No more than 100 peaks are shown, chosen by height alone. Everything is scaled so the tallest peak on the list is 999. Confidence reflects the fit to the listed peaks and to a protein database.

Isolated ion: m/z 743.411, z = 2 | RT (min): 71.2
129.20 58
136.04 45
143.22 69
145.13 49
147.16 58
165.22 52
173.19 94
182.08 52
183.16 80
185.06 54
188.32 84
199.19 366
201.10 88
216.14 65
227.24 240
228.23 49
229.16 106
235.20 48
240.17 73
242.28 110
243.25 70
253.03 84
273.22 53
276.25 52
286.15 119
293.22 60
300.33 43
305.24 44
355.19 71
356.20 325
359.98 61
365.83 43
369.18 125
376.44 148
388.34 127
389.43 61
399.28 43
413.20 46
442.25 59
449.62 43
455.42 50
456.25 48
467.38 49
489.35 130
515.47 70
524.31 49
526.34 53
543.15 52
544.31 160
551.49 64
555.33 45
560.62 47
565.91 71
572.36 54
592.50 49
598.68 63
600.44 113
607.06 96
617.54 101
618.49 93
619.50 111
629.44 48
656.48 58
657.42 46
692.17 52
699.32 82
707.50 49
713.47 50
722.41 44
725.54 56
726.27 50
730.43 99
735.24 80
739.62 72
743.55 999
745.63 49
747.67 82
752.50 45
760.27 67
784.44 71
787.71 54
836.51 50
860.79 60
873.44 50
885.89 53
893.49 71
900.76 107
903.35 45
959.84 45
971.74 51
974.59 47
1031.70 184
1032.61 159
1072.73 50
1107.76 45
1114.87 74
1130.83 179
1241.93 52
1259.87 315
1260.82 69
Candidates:
1. LIEVGNLEDDLKK | 99%
Modified residues: none
Monoisotopic mass: 1484.8086 Da
Intensity explained: 25%
Cleavages seen: 8 of 12
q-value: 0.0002
From protein: Probable 3-hydroxyacyl-CoA dehydrogenase (DR_2477, P83589)
Protein's organism: Deinococcus radiodurans
Order not shown by the fragments: E8-D10, L11-K12
Fragment ions: y1-H2O = 129.20; y1 = 147.16; a2 = 199.19; b2 = 227.24; b3 = 356.20; y3 = 388.34; b4 = 455.42; b7 = 739.62; y6 = 747.67; y7 = 860.79; y8 = 974.59; y9 = 1031.70; y10 = 1130.83; y11 = 1259.87; y11 iso1 = 1260.82

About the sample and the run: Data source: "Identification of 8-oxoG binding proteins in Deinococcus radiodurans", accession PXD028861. The sample is from Deinococcus radiodurans R1 = ATCC 13939 = DSM 20539. Experimental condition: strain: R1 (ATCC 13939); material: whole-cell lysate; genotype: wild type; treatment: 8-oxoG-modified RNA bait; medium: TGY; time: harvested at OD600 0.8; extract: RNA affinity pull-down eluate. Proteins were cut into peptides with trypsin. Peptide fragmentation: HCD. The fragment scans are low resolution (about ±0.5 m/z).